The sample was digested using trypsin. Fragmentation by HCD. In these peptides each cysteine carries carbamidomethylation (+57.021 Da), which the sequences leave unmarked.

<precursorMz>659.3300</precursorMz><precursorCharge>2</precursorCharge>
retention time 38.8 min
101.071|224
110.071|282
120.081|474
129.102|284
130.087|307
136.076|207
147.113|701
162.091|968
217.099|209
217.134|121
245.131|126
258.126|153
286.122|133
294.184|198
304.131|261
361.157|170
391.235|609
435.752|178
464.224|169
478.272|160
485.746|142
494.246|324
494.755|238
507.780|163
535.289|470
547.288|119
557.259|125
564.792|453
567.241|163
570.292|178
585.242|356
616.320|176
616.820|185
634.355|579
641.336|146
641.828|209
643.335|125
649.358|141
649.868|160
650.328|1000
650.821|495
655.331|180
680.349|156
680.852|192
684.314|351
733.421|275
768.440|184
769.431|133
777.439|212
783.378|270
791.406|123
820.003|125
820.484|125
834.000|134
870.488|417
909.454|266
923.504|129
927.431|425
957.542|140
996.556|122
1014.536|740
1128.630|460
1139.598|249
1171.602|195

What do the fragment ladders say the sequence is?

A neutral mass of 1316.645 Da follows from the precursor at m/z 659.3300 with charge 2+.

Stepping through the y ions from the C-terminus, beginning from water plus a proton (19.018):
y1 147.113: +128.095 = K
y2 294.184: +147.071 = F
y3 391.235: +97.051 = P
y4 478.272: +87.037 = S
y5 535.289: +57.017 = G
y6 634.355: +99.066 = V
y7 733.421: +99.066 = V
y8 870.488: +137.067 = H
y10 1014.536: +144.048 = a gap, perhaps G + S
Final y -> MH+: 303.12 = a gap, perhaps M(+15.99) + R

Take a proton (1.007) as the start and read the b series from the N-terminus:
b2 304.131: +303.124 = a gap, perhaps M(+15.99) + R
b3 361.157: +57.026 = G
b5 585.242: +224.085 = a gap, perhaps H + S
b6 684.314: +99.072 = V
b7 783.378: +99.064 = V
b9 927.431: +144.053 = a gap, perhaps G + S
Between the last b ion and the whole peptide (MH+ - H2O): 372.21 = a gap, left open

From b 361.157, y 870.488 and the neutral mass: 87.02 = S

So far the sequence reads [303.124]GSHVVGSPFK, with masses in place of the unread parts.

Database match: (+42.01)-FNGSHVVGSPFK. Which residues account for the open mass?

The gap of 303.124 is (+42.01)-FN, calculated 303.122.
Calculated mass 1316.651 Da; observed 1316.645 Da.

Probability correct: 99%
Peak identities: [(110.071, "immonium H"), (120.081, "immonium F"), (129.102, "y1-H2O"), (130.087, "y1-NH3"), (147.113, "y1"), (162.091, "a1"), (217.134, "internal PF-CO"), (245.131, "internal PF"), (286.122, "b2-H2O"), (294.184, "y2"), (304.131, "b2"), (361.157, "b3"), (391.235, "y3"), (435.752, "y8++"), (464.224, "b9++"), (478.272, "y4"), (507.780, "y10++"), (535.289, "y5"), (564.792, "y11++"), (567.241, "b5-H2O"), (585.242, "b5"), (634.355, "y6"), (650.328, "p-H2O++"), (650.821, "p-NH3++"), (684.314, "b6"), (733.421, "y7"), (783.378, "b7"), (870.488, "y8"), (927.431, "b9"), (1014.536, "y10")]